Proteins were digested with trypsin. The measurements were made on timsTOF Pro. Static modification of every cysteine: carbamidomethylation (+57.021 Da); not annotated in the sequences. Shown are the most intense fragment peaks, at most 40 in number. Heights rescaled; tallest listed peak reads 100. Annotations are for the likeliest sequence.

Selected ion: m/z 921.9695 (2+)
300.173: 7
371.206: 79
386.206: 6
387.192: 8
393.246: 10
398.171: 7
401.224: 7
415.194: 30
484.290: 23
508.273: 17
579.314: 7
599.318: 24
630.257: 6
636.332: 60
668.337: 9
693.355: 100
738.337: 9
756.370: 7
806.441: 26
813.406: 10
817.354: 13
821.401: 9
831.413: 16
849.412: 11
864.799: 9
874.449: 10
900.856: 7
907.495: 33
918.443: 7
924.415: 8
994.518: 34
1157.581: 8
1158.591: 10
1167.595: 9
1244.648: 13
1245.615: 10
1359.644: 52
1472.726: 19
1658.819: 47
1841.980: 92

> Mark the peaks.
693.355	y7
371.206	b3
636.332	y6
1359.644	y13
1658.819	y15
994.518	y10
907.495	y9
415.194	internal WID
806.441	y8
599.318	b5
484.290	b4
1472.726	y14
508.273	y4
831.413	b7-18
849.412	b7
393.246	y3
1158.591	y11 13C
668.337	b6-18
821.401	y15-17^2
1157.581	y11
300.173	internal IW
579.314	y5
918.443	b8-18

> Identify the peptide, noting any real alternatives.
  AIWIDSYSTIGGADFVK 99%